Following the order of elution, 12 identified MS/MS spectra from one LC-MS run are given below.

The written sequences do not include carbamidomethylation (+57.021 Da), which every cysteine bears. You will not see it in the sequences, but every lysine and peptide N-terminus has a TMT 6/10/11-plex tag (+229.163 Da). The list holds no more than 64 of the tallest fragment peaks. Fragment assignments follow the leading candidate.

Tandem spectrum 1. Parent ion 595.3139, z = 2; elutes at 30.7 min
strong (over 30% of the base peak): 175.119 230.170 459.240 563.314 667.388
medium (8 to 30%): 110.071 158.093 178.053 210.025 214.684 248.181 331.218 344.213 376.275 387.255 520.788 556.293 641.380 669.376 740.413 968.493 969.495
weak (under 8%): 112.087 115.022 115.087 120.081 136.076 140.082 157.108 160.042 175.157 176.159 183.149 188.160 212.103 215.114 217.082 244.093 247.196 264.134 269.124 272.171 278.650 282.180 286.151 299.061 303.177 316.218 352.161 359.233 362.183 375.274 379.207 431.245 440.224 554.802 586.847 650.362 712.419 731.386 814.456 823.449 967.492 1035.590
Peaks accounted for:
  112.087 imm R-NH3
  157.108 y1-H2O
  158.093 y1-NH3
  175.119 y1
  230.170 tag ion
  282.180 int PLA
  286.151 y2-NH3
  303.177 y2
  316.218 a1
  344.213 b1
  431.245 a2
  459.240 b2
  556.293 b3
  563.314 p-CH4SO++
  641.380 a4
  667.388 y6-CH4SO
  669.376 b4
  712.419 a5
  731.386 y6
  740.413 b5
  823.449 b6-CH4SO
Proposed sequence: NDPLAM(+15.99)QR - very high, 99%

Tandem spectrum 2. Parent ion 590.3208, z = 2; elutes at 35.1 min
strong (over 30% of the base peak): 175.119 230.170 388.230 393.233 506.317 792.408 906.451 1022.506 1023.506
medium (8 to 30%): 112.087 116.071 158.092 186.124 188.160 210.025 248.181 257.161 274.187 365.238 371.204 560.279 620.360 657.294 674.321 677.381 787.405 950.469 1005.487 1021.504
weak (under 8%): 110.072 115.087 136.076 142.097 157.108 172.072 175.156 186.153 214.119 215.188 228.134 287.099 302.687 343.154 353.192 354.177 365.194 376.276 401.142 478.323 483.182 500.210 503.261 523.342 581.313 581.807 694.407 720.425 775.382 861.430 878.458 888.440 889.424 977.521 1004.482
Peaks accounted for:
  112.087 imm R-NH3
  136.076 imm Y
  157.108 y1-H2O
  158.092 y1-NH3
  172.072 int NG
  175.119 y1
  186.124 int NV-CO
  214.119 int NV
  228.134 int LN
  230.170 tag ion
  257.161 y2-NH3
  274.187 y2
  287.099 int NGD
  365.238 a1
  371.204 y3-NH3
  388.230 y3
  393.233 b1
  401.142 int NGDN
  478.323 a2
  503.261 y4
  506.317 b2
  560.279 y5
  581.313 p-H2O++
  581.807 p-NH3++
  620.360 b3
  657.294 y6-NH3
  674.321 y6
  677.381 b4
  775.382 b5-NH3
  787.405 y7
  792.408 b5
  878.458 a6
  888.440 b6-H2O
  889.424 b6-NH3
  906.451 b6
Proposed sequence: YLNGDNVR - very high, 99%

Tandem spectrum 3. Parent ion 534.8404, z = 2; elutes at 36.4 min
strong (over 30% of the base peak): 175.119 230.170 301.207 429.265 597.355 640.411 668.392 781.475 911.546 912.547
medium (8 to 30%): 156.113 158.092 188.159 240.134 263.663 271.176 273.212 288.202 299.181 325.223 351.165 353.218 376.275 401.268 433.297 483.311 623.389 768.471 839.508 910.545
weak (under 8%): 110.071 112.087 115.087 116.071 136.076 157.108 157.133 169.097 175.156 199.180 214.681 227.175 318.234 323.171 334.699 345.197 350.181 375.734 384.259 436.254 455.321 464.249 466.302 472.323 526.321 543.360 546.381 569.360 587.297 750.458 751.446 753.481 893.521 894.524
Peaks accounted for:
  112.087 imm R-NH3
  157.108 y1-H2O
  158.092 y1-NH3
  169.097 int PA
  175.119 y1
  199.180 int II-CO
  227.175 int II
  230.170 tag ion
  240.134 int PAA
  271.176 y2-NH3
  273.212 a1
  288.202 y2
  301.207 b1
  353.218 int PAAI
  384.259 y3-NH3
  401.268 a2
  429.265 b2
  466.302 int PAAII
  472.323 y4
  526.321 b3
  543.360 y5
  569.360 a4
  597.355 b4
  623.389 y6-NH3
  640.411 y6
  668.392 b5
  751.446 y7-NH3
  753.481 a6
  768.471 y7
  781.475 b6
Proposed sequence: AQPAAIIR - very high, 99%

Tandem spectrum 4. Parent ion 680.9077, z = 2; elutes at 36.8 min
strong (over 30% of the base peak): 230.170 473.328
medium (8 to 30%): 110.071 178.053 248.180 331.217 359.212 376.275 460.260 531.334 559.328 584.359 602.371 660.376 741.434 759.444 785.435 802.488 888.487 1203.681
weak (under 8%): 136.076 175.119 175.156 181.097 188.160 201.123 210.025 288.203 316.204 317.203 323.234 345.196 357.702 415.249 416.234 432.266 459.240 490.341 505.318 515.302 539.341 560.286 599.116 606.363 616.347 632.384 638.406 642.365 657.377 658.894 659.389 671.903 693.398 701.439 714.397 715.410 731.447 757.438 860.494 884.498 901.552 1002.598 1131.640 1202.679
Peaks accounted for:
  201.123 int TV
  230.170 tag ion
  331.217 a1
  359.212 b1
  376.275 y1
  432.266 a2
  460.260 b2
  473.328 y2
  531.334 a3
  559.328 b3
  584.359 y3-H2O
  602.371 y3
  632.384 a4
  642.365 b4-H2O
  660.376 b4
  671.903 p-H2O++
  701.439 y4
  731.447 a5
  741.434 b5-H2O
  759.444 b5
  802.488 y5
  860.494 a6
  888.487 b6
  901.552 y6
  1002.598 y7
Proposed sequence: ETVTVEPK - very high, 99%

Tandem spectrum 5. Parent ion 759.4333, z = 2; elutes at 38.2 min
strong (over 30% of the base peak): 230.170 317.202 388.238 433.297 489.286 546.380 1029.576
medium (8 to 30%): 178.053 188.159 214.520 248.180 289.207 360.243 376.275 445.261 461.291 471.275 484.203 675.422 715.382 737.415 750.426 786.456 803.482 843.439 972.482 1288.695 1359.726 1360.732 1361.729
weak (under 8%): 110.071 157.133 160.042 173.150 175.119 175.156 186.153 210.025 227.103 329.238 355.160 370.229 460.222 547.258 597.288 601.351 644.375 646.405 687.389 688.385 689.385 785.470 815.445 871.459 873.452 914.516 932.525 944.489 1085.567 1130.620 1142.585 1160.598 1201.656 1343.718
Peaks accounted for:
  227.103 int PE
  230.170 tag ion
  289.207 a1
  317.202 b1
  355.160 int PEQ
  360.243 a2
  370.229 b2-H2O
  376.275 y1
  388.238 b2
  433.297 y2
  461.291 a3
  471.275 b3-H2O
  484.203 int PEQE
  489.286 b3
  546.380 y3
  597.288 int PEQEL
  675.422 y4
  687.389 a5
  715.382 b5
  750.426 p-H2O++
  785.470 y5-H2O
  786.456 y5-NH3
  803.482 y5
  815.445 a6
  843.439 b6
  914.516 y6-H2O
  932.525 y6
  944.489 a7
  972.482 b7
  1029.576 y7
  1085.567 b8
  1130.620 y8
  1142.585 b9
  1201.656 y9
Proposed sequence: SATPEQELGK - very high, 99%

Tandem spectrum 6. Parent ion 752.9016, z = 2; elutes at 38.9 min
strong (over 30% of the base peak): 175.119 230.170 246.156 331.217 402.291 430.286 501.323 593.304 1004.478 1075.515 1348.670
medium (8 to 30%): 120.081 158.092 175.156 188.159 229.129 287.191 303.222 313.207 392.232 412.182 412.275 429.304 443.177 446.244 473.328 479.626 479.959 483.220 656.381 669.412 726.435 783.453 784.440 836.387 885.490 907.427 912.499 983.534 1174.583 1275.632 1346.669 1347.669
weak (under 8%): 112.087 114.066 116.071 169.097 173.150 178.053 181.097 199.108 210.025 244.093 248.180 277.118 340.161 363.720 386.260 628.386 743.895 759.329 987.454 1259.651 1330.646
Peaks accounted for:
  112.087 imm R-NH3
  120.081 imm F
  158.092 y1-NH3
  169.097 int AP
  175.119 y1
  229.129 y2-NH3
  230.170 tag ion
  244.093 int GGE
  246.156 y2
  277.118 int FE
  303.222 a1
  331.217 b1
  402.291 a2
  412.182 int PAGGE
  412.275 b2-H2O
  430.286 b2
  473.328 a3
  483.220 int PAGGEA
  501.323 b3
  593.304 y5
  669.412 b5
  726.435 b6
  743.895 p-H2O++
  783.453 b7
  836.387 y8
  907.427 y9
  912.499 b8
  983.534 b9
  987.454 y10-NH3
  1004.478 y10
  1075.515 y11
  1174.583 y12
  1259.651 b11
Proposed sequence: TVAPAGGEAFEAR - very high, 99%

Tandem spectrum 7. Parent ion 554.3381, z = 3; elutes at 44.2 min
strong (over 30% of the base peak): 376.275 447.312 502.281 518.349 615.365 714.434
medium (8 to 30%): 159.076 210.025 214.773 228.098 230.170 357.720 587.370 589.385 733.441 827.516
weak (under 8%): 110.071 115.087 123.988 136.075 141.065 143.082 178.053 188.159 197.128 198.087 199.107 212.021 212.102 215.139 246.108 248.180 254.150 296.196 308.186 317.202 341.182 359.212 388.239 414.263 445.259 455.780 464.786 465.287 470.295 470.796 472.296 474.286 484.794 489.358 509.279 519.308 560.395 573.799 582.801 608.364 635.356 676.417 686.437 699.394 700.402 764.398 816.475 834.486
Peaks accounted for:
  115.087 int AA-CO
  141.065 int TG-H2O
  143.082 int AA
  159.076 int TG
  197.128 int LT-H2O
  215.139 int LT
  228.098 int TGS-H2O
  230.170 tag ion
  246.108 int TGS
  317.202 b1
  376.275 y1
  388.239 b2
  445.259 b3
  447.312 y2
  465.287 y8-H2O++
  474.286 y8++
  502.281 b4
  518.349 y3
  587.370 a5
  589.385 y4
  615.365 b5
  676.417 y5
  686.437 a6
  714.434 b6
  733.441 y6
  816.475 y7-H2O
  827.516 b7
  834.486 y7
Proposed sequence: SAGGIVLTGSAAAK - very high, 99%

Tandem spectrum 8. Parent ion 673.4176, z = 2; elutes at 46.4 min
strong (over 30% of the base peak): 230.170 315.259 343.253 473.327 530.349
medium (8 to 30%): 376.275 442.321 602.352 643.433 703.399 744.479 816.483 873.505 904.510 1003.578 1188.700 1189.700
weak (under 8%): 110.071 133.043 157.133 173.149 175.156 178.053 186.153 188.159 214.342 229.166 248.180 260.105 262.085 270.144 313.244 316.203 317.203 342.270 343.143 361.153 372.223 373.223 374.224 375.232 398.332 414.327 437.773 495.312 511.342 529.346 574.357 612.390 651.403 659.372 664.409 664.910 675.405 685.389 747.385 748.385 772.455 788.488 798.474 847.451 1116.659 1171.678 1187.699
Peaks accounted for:
  133.043 imm C(cam)
  230.170 tag ion
  260.105 int VC
  262.085 int CT
  315.259 a1
  343.143 int VCT-H2O
  343.253 b1
  361.153 int VCT
  376.275 y1
  414.327 a2
  442.321 b2
  473.327 y2
  530.349 y3
  574.357 a3
  602.352 b3
  643.433 y4
  664.409 p-H2O++
  664.910 p-H2O++ M+1
  675.405 a4
  685.389 b4-H2O
  703.399 b4
  744.479 y5
  788.488 a5
  798.474 b5-H2O
  816.483 b5
  873.505 b6
  904.510 y6
  1003.578 y7
Proposed sequence: IVCTIGPK - very high, 99%

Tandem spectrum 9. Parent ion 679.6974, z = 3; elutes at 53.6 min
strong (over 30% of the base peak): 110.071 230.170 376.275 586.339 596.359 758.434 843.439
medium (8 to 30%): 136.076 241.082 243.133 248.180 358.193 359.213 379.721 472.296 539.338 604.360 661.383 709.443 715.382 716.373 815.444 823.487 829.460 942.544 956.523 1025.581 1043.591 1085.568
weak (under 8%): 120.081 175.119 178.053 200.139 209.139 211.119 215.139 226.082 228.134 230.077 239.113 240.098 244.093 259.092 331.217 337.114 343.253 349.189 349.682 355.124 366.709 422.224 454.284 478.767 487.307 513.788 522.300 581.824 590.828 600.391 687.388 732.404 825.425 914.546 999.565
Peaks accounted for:
  136.076 imm Y
  230.170 tag ion
  331.217 a1
  359.213 b1
  376.275 y1
  454.284 b2-H2O
  472.296 b2
  539.338 y2
  586.339 b3
  596.359 y3
  687.388 a4
  709.443 y4
  715.382 b4
  815.444 a5
  823.487 y5
  825.425 b5-H2O
  843.439 b5
  956.523 b6
  1085.568 b7
Proposed sequence: ELNEQLEENLGYK - high, 90%

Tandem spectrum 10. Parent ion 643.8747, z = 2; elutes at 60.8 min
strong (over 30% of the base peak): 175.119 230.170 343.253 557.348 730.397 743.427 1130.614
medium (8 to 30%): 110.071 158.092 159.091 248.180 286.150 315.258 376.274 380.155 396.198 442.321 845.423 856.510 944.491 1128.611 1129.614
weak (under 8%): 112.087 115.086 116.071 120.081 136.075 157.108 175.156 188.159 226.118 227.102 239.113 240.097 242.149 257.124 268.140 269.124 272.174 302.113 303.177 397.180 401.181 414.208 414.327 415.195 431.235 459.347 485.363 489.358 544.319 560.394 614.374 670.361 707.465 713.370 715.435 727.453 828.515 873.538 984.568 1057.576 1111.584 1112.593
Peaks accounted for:
  112.087 imm R-NH3
  157.108 y1-H2O
  158.092 y1-NH3
  159.091 imm W
  175.119 y1
  230.170 tag ion
  242.149 int LQ
  257.124 int QQ
  286.150 y2-NH3
  302.113 int DW
  303.177 y2
  315.258 a1
  343.253 b1
  401.181 int VDW
  414.208 y3-NH3
  414.327 a2
  415.195 int DWL
  431.235 y3
  442.321 b2
  544.319 y4
  557.348 b3
  713.370 y5-NH3
  715.435 a4
  730.397 y5
  743.427 b4
  828.515 a5
  845.423 y6
  856.510 b5
  944.491 y7
  984.568 b6
Proposed sequence: LVDWLQQR - very high, 99%

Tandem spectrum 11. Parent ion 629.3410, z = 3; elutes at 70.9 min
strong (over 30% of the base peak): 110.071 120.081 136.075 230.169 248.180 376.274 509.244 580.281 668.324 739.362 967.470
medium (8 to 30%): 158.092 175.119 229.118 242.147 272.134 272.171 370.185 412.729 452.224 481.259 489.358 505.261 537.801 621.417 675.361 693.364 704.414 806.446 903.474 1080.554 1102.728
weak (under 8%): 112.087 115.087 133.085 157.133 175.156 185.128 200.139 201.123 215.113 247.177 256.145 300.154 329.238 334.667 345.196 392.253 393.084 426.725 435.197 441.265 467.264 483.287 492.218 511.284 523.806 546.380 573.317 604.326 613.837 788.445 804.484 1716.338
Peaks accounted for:
  112.087 imm R-NH3
  136.075 imm Y
  158.092 y1-NH3
  175.119 y1
  215.113 y2-NH3
  230.169 tag ion
  242.147 int LAG
  272.134 y3-NH3
  300.154 int AID
  435.197 y4-NH3
  441.265 b3-CH4SO
  452.224 y4
  492.218 y5-NH3
  505.261 b3
  509.244 y5
  580.281 y6
  604.326 b4-CH4SO
  668.324 b4
  675.361 b5-CH4SO
  693.364 y7
  739.362 b5
  788.445 b6-CH4SO
  806.446 y8
  903.474 b7-CH4SO
  967.470 b7
  1080.554 b8
Proposed sequence: M(+15.99)GAYAIDLLLAGYGGR - very high, 99%

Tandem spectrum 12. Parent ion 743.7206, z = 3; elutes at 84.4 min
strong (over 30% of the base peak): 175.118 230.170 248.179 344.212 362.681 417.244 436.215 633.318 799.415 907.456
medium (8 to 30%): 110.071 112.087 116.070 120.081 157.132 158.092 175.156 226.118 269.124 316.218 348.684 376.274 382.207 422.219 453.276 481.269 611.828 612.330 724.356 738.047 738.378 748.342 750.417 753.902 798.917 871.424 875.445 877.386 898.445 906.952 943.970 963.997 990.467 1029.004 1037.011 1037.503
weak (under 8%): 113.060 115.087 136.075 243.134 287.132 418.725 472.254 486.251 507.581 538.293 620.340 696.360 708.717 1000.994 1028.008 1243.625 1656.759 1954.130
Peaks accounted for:
  110.071 imm H
  112.087 imm R-NH3
  120.081 imm F
  158.092 y1-NH3
  175.118 y1
  230.170 tag ion
  243.134 int IE
  287.132 y2-NH3
  316.218 a1
  344.212 b1
  362.681 b5++
  417.244 y3
  436.215 b6++
  453.276 a2
  481.269 b2
  538.293 b3
  611.828 b9-NH3++
  612.330 b9-NH3++ M+1
  620.340 b9++
  633.318 y5
  696.360 a5
  724.356 b5
  738.047 p-NH3+++
  738.378 p-NH3+++ M+1
  748.342 y6
  798.917 b12++
  871.424 b6
  877.386 y7
  898.445 b14-NH3++
  906.952 b14++
  990.467 y8
  1028.008 b16++
Proposed sequence: NHGGEFVLRIEDTDLER - very high, 99%

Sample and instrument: The peptides result from digestion with trypsin.